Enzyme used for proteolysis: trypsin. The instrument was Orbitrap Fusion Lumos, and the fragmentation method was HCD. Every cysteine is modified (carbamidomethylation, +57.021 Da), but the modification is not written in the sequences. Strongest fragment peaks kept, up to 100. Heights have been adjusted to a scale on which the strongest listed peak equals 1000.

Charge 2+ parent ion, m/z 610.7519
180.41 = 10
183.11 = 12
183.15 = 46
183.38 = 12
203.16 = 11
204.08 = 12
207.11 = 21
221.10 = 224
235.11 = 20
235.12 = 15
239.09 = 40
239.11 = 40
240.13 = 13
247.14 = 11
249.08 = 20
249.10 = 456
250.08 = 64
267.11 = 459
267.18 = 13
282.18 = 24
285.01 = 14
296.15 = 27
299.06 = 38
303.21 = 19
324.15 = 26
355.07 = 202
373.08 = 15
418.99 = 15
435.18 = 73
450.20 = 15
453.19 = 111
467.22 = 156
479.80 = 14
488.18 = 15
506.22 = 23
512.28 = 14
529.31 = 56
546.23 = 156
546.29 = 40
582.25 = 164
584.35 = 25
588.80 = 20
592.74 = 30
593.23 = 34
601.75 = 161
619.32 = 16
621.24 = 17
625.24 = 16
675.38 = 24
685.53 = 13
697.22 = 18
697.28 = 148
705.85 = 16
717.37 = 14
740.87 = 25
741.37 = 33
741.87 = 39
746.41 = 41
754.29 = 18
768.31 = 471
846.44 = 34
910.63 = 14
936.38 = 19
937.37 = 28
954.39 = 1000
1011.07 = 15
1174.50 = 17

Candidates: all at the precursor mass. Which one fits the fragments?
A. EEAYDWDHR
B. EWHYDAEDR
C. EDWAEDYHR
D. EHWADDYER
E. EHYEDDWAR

The answer is D. Totals of matched b and y ions: 1 for A, 3 for B, 1 for C, 9 for D and 4 for E.

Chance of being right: 99%
Peak annotations:
  467.22 y(3)
  582.25 y(4)
  697.28 y(5)
  768.31 y(6)
  954.39 y(7)
  546.23 y(8)++
  267.11 b(2)
  453.19 b(3)
  754.29 b(6)
  450.20 y(3)-NH3
  936.38 y(7)-H2O
  937.37 y(7)-NH3
  249.10 b(2)-H2O
  435.18 b(3)-H2O
  506.22 b(4)-H2O
  621.24 b(5)-H2O
  239.11 a(2)
  601.75 prec-H2O++
  296.15 int HW-CO
  324.15 int HW
  488.18 int WADD